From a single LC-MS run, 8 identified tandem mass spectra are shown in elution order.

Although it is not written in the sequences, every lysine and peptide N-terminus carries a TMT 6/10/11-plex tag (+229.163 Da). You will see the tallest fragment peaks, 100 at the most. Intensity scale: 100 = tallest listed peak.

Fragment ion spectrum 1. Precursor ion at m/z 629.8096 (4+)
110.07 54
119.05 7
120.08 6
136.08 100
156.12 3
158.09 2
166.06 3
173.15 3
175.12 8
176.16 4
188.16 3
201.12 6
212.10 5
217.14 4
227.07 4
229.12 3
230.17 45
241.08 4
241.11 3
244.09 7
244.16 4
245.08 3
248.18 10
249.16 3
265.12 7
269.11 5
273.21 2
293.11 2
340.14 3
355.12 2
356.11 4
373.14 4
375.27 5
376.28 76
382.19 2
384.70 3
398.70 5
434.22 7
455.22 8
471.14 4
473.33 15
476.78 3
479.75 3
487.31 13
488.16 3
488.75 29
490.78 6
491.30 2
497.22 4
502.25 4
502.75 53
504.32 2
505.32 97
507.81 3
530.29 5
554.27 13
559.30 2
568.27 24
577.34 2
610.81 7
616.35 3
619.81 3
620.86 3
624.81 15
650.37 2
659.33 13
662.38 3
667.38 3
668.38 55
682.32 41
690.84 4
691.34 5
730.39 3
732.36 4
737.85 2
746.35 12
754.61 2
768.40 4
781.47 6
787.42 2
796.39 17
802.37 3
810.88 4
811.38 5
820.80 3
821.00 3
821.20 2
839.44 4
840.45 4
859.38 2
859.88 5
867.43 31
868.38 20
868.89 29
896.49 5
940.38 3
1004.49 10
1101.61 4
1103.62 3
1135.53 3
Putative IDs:
1. WNEHAHMIDQEDLYEK	very strong, 99%
Annotation: 110.07 imm. H; 136.08 imm. Y; 201.12 internal ID-CO; 227.07 internal ED-H2O; 229.12 internal ID; 230.17 cleaved tag; 241.11 internal HM-CO; 244.09 internal NE; 244.16 y2-H2O 2+; 245.08 internal ED; 265.12 internal YE-CO; 269.11 internal HM; 293.11 internal YE; 340.14 internal AHM; 355.12 internal DQE-H2O; 373.14 internal DQE; 376.28 y1; 382.19 internal HMI; 398.70 b4 2+; 434.22 b5 2+; 455.22 b9 3+; 487.31 y2-H2O; 488.16 internal DQED; 497.22 internal HMID; 502.75 b6 2+; 505.32 y2; 530.29 b2; 568.27 b7 2+; 624.81 b8 2+; 650.37 y3-H2O; 659.33 b3; 668.38 y3; 682.32 b9 2+; 737.85 b10-NH3 2+; 746.35 b10 2+; 768.40 a4; 781.47 y4; 796.39 b4; 802.37 b11-NH3 2+; 810.88 b11 2+; 811.38 b11 2+ iso1; 839.44 a5; 840.45 a5 iso1; 859.38 b12-H2O 2+; 859.88 b12-NH3 2+; 867.43 b5; 868.38 b12 2+; 868.89 b12 2+ iso1; 896.49 y5; 1004.49 b6; 1135.53 b7

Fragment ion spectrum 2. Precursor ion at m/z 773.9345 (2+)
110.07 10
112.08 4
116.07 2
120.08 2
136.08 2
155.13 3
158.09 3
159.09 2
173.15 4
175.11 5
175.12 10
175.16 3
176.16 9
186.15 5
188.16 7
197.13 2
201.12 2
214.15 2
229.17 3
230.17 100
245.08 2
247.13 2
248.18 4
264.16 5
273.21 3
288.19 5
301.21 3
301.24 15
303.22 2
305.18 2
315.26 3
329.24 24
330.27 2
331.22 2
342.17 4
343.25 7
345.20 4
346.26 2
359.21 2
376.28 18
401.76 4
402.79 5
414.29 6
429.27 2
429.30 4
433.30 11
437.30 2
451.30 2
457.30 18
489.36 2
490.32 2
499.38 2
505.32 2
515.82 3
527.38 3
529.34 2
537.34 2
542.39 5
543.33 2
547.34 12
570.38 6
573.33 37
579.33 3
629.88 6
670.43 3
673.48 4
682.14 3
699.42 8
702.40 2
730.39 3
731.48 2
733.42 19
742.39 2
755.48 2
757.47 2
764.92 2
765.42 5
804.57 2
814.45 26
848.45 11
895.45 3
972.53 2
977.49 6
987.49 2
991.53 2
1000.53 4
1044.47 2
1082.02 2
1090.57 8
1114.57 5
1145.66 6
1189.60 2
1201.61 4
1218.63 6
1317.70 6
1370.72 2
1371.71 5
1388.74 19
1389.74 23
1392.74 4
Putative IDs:
1. VQLEDWNGK	very strong, 99%
Annotation: 159.09 imm. W; 230.17 cleaved tag; 301.24 a1; 329.24 b1; 376.28 y1; 429.30 a2; 433.30 y2; 457.30 b2; 542.39 a3; 547.34 y3; 570.38 b3; 699.42 b4; 733.42 y4; 764.92 prec-H2O 2+; 765.42 prec-NH3 2+; 814.45 b5; 848.45 y5; 972.53 a6; 977.49 y6; 1000.53 b6; 1090.57 y7; 1114.57 b7; 1201.61 y8-NH3; 1218.63 y8

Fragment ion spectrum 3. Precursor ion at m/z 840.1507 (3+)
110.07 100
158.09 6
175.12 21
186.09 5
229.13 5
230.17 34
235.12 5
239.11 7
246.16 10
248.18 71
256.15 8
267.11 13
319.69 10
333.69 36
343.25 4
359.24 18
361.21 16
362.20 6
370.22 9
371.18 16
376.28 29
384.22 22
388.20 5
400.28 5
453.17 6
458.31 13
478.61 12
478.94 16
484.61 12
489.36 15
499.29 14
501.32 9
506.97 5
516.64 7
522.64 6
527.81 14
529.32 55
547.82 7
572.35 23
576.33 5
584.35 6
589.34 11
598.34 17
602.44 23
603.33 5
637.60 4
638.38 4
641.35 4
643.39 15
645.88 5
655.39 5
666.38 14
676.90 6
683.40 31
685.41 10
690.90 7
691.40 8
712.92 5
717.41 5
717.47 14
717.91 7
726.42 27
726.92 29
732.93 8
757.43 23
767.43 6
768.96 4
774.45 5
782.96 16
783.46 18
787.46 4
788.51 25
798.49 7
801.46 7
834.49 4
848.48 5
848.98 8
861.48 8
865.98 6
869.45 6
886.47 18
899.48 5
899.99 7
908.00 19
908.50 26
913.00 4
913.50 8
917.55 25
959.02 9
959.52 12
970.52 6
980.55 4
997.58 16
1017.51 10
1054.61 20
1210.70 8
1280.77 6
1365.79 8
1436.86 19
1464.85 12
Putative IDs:
1. VRAPMVNPTLGVHEADLLK	very strong, 99%
Annotation: 110.07 imm. H; 230.17 cleaved tag; 359.24 y4 2+; 376.28 y1; 453.17 internal HEAD; 489.36 y2; 499.29 b7 2+; 527.81 y7 2+; 547.82 b8 2+; 589.34 b9-H2O 2+; 598.34 b9 2+; 602.44 y3; 645.88 b10-H2O 2+; 683.40 b11 2+; 712.92 y11 2+; 717.47 y4; 732.93 b12 2+; 788.51 y5; 801.46 b13 2+; 834.49 prec-NH3 3+; 865.98 b14 2+; 917.55 y6; 959.02 b16 2+; 959.52 b16 2+ iso1; 980.55 b7-NH3; 997.58 b7; 1054.61 y7; 1210.70 y9; 1365.79 b11; 1436.86 a12; 1464.85 b12

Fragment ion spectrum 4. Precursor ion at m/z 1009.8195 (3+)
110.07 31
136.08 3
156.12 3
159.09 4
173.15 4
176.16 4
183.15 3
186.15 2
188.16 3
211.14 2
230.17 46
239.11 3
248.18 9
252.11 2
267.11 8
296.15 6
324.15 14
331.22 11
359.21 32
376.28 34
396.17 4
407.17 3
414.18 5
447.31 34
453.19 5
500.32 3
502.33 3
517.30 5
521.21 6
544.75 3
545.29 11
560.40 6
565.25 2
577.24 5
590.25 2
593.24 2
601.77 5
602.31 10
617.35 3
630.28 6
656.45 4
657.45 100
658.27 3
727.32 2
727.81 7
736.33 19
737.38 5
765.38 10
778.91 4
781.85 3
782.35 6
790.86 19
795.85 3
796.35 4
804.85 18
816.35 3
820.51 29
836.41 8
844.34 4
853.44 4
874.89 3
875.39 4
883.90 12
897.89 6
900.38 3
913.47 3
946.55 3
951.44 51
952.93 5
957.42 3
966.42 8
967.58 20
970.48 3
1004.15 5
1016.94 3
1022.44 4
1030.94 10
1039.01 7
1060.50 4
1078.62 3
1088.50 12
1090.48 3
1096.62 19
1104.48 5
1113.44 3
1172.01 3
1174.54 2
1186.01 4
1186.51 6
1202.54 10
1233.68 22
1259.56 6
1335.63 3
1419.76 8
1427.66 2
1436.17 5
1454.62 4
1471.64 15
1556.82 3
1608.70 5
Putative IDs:
1. EWGYADHNGPDHWHEFYPIAK	very strong, 99%
Annotation: 110.07 imm. H; 136.08 imm. Y; 159.09 imm. W; 183.15 internal PI-CO; 211.14 internal PI; 230.17 cleaved tag; 239.11 internal HE-CO; 252.11 internal HN; 267.11 internal HE; 296.15 internal HW-CO; 324.15 internal HW; 331.22 a1; 359.21 b1; 376.28 y1; 396.17 internal HEF-H2O; 407.17 internal WGY; 414.18 internal HEF; 447.31 y2; 453.19 internal WHE; 517.30 a2; 544.75 b7 2+; 545.29 b2; 560.40 y3; 577.24 internal HEFY; 590.25 internal HWHE; 601.77 b8 2+; 602.31 b3; 617.35 y8 2+; 630.28 b9 2+; 657.45 y4; 727.32 b11-H2O 2+; 727.81 b11-NH3 2+; 736.33 b11 2+; 737.38 a4; 765.38 b4; 778.91 y10 2+; 795.85 b12-H2O 2+; 796.35 b12-NH3 2+; 804.85 b12 2+; 820.51 y5; 836.41 b5; 897.89 b13 2+; 913.47 y13 2+; 951.44 b6; 957.42 b14-H2O 2+; 966.42 b14 2+; 967.58 y6; 970.48 y14 2+; 1004.15 prec-NH3 3+; 1022.44 b15-NH3 2+; 1030.94 b15 2+; 1039.01 y15 2+; 1060.50 a7; 1078.62 y7-H2O; 1088.50 b7; 1096.62 y7; 1104.48 b16 2+; 1174.54 a8; 1186.01 b17 2+; 1186.51 b17 2+ iso1; 1202.54 b8; 1233.68 y8; 1259.56 b9; 1419.76 y9; 1454.62 b11-NH3; 1471.64 b11; 1556.82 y10; 1608.70 b12

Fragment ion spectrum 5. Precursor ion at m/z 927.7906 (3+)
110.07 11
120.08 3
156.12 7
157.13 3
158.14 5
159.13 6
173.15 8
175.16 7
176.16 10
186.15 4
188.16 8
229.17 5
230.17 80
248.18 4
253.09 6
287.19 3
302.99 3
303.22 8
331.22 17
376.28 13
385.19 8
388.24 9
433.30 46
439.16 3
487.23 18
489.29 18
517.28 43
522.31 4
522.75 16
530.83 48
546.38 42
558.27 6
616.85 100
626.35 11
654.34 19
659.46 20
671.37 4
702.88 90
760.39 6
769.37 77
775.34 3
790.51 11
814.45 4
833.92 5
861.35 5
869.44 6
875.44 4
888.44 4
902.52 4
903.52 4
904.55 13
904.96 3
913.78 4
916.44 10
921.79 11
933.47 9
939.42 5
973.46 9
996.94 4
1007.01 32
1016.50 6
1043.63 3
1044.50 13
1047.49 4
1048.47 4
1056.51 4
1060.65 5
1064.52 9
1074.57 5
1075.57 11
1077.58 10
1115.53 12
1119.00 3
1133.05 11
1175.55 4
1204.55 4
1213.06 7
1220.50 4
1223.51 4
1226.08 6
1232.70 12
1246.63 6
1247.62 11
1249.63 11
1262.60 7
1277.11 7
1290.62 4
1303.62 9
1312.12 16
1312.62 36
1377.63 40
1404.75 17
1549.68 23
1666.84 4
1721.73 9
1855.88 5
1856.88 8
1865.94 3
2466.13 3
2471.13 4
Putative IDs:
1. TGEHDFGAAFDGDGDRNMILGK	very strong, 99%
Annotation: 110.07 imm. H; 120.08 imm. F; 230.17 cleaved tag; 253.09 internal HD; 303.22 a1; 331.22 b1; 376.28 y1; 385.19 b5 2+; 388.24 b2; 433.30 y2; 439.16 internal GEHD; 487.23 b7 2+; 489.29 a3; 517.28 b3; 522.31 y7-NH3 2+; 522.75 b8 2+; 530.83 y7 2+; 546.38 y3; 558.27 b9 2+; 616.85 y9 2+; 626.35 a4; 654.34 b4; 659.46 y4; 702.88 y11 2+; 760.39 y12 2+; 769.37 b5; 775.34 b13 2+; 790.51 y5; 833.92 y13 2+; 869.44 y14 2+; 888.44 a6; 904.55 y6; 904.96 y15 2+; 916.44 b6; 921.79 prec-H2O 3+; 933.47 y16 2+; 939.42 b16 2+; 973.46 b7; 1007.01 y17 2+; 1016.50 a8; 1043.63 y7-NH3; 1044.50 b8; 1060.65 y7; 1064.52 y18 2+; 1115.53 b9; 1133.05 y19 2+; 1226.08 y21 2+; 1232.70 y9; 1262.60 b10; 1377.63 b11; 1404.75 y11; 1549.68 b13; 1666.84 y13; 1721.73 b15; 1865.94 y16

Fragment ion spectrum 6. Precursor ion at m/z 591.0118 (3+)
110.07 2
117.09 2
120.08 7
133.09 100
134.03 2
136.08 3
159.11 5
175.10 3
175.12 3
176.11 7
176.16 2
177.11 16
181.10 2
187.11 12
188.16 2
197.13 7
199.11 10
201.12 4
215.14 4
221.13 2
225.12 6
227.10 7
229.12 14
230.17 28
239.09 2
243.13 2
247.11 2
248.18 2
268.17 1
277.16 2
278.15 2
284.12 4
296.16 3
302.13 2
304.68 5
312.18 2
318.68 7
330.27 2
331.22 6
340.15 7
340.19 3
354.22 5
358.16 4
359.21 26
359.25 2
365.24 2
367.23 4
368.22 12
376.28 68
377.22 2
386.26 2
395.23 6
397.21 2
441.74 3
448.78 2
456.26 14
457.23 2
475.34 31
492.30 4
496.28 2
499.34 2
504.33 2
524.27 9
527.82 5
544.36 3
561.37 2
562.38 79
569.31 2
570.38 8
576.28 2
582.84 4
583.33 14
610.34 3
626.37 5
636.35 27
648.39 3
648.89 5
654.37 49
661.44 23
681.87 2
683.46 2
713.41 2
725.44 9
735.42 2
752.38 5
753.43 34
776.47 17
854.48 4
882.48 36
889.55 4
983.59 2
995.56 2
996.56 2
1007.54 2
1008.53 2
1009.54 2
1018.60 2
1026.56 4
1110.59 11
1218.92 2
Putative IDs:
1. EPPTVELDVSVK	very strong, 99%
Annotation: 159.11 internal VS-CO; 181.10 internal PT-H2O; 187.11 internal VS; 199.11 internal PT; 201.12 internal TV; 215.14 internal EL-CO; 225.12 internal EL-H2O; 229.12 internal VE; 230.17 cleaved tag; 243.13 internal EL; 278.15 internal PPT-H2O; 284.12 internal DVS-H2O; 296.16 internal PPT; 302.13 internal DVS; 340.15 internal ELD-H2O; 358.16 internal ELD; 359.21 b1; 359.25 y1-NH3; 376.28 y1; 395.23 internal PPTV; 456.26 b2; 457.23 internal VELD; 475.34 y2; 524.27 internal PPTVE; 544.36 y3-H2O; 562.38 y3; 626.37 a4; 636.35 b4-H2O; 654.37 b4; 661.44 y4; 725.44 a5; 735.42 b5-H2O; 753.43 b5; 776.47 y5; 854.48 a6; 882.48 b6; 889.55 y6; 995.56 b7; 996.56 b7 iso1; 1018.60 y7; 1110.59 b8

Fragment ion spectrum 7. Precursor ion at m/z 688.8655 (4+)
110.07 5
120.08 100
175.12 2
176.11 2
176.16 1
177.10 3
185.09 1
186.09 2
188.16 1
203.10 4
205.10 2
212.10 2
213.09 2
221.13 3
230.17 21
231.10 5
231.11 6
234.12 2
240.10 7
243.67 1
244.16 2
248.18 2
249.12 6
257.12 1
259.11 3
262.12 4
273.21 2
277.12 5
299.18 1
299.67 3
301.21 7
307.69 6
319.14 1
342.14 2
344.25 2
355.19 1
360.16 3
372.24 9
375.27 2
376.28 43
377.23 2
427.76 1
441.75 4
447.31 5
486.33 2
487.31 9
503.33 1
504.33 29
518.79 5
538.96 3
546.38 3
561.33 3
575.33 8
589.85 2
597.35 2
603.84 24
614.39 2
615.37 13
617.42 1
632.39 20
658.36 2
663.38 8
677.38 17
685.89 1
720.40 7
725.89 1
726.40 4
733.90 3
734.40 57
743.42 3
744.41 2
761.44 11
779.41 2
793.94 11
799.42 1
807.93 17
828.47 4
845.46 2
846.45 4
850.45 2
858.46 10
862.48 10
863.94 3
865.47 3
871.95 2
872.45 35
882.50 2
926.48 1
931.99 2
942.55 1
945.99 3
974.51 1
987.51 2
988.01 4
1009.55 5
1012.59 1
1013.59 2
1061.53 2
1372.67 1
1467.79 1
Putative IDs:
1. AAPQREPGLGFNFEFTEQQK	very strong, 99%
Annotation: 120.08 imm. F; 177.10 internal GF-CO; 203.10 internal TE-CO; 205.10 internal GF; 213.09 internal TE-H2O; 221.13 internal FT-CO; 230.17 cleaved tag; 231.10 internal TE; 231.11 internal FT-H2O; 234.12 internal FN-CO; 244.16 y2-NH3 2+; 249.12 internal FT; 257.12 internal QQ; 259.11 internal FE-H2O; 262.12 internal FN; 273.21 a1; 277.12 internal FE; 301.21 b1; 319.14 internal GFN; 344.25 a2; 372.24 b2; 376.28 y1; 377.23 b5 2+; 441.75 b6 2+; 486.33 y2-H2O; 487.31 y2-NH3; 504.33 y2; 518.79 b8 2+; 575.33 b9 2+; 597.35 b4; 603.84 b10 2+; 614.39 y3-H2O; 615.37 y3-NH3; 632.39 y3; 677.38 b11 2+; 725.89 b12-NH3 2+; 734.40 b12 2+; 743.42 y4-H2O; 744.41 y4-NH3; 761.44 y4; 799.42 b13-NH3 2+; 807.93 b13 2+; 845.46 y5-NH3; 862.48 y5; 863.94 b14-NH3 2+; 865.47 b6-NH3; 872.45 b14 2+; 882.50 b6; 945.99 b15 2+; 987.51 b16-H2O 2+; 988.01 b16-NH3 2+; 1009.55 y6; 1467.79 b12

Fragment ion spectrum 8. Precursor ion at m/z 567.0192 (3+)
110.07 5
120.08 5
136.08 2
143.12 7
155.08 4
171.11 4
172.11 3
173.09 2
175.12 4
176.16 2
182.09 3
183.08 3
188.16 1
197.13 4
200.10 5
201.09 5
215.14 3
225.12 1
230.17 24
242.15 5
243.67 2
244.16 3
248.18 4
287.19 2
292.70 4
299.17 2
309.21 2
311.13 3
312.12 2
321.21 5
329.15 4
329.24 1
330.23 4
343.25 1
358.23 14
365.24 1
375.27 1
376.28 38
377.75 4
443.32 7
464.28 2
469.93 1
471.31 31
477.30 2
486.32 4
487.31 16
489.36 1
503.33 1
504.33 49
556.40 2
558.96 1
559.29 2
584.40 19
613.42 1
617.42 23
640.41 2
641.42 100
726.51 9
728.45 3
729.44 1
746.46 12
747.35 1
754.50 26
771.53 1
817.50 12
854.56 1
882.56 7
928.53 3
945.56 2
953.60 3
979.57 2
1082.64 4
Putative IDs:
1. GAILGIQAEIQK	very strong, 99%
Annotation: 143.12 internal LG-CO; 171.11 internal LG; 172.11 internal QA-CO; 173.09 internal AE-CO; 183.08 internal AE-H2O; 200.10 internal QA; 201.09 internal AE; 230.17 cleaved tag; 242.15 internal IQ; 244.16 y2-NH3 2+; 287.19 b1; 299.17 internal GIQ; 309.21 y3 2+; 311.13 internal QAE-H2O; 329.15 internal QAE; 330.23 a2; 358.23 b2; 376.28 y1; 443.32 a3; 464.28 y6-H2O 2+; 471.31 b3; 486.32 y2-H2O; 487.31 y2-NH3; 504.33 y2; 556.40 a4; 584.40 b4; 613.42 a5; 617.42 y3; 641.42 b5; 726.51 a6; 728.45 y4-H2O; 729.44 y4-NH3; 746.46 y4; 754.50 b6; 817.50 y5; 854.56 a7; 882.56 b7; 928.53 y6-NH3; 945.56 y6; 953.60 b8; 1082.64 b9

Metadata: The specimen is from Equus caballus. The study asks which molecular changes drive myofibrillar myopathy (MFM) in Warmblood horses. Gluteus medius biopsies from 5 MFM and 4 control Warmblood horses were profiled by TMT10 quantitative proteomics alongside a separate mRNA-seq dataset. Experimental condition: strain: Warmblood; material: gluteus medius muscle; mixed groups: myofibrillar myopathy and control horses in one TMT10 set; extract: RIPA buffer protein extract, tryptic peptides. The proteins had been digested by trypsin. Spectra were acquired on Q Exactive HF.